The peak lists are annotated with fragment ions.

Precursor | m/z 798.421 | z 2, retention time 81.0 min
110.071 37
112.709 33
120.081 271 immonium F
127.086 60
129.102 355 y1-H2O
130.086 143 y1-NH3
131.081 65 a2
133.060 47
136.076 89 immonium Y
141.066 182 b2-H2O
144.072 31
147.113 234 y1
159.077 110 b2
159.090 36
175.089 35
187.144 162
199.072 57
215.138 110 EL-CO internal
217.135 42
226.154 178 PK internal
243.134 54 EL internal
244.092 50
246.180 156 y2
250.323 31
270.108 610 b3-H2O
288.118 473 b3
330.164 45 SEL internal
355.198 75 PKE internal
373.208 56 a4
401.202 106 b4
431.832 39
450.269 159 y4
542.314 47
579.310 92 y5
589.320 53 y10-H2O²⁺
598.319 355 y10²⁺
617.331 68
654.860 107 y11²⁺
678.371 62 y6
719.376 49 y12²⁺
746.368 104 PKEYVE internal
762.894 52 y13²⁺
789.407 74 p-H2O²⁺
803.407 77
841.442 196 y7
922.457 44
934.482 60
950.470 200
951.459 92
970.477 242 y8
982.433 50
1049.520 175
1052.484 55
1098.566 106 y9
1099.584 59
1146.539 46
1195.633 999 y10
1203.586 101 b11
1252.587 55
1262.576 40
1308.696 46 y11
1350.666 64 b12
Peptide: ASELPKEYVEGFVK
Assignment confidence: confident
Theoretical neutral mass: 1594.8243 Da; Bonds covered: 13 of 13; Species: Bacillus atrophaeus; Precursor neutral mass: 1594.827 Da; Order not fixed by the main ion series: none

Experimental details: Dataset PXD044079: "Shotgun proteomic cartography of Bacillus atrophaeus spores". Derived from Bacillus atrophaeus ATCC 9372. Sample conditions: strain: ATCC 9372; material: spores; extract: SDS-PAGE single band, trypsin digest. Proteins were proteolysed with trypsin. Measured on Q Exactive HF.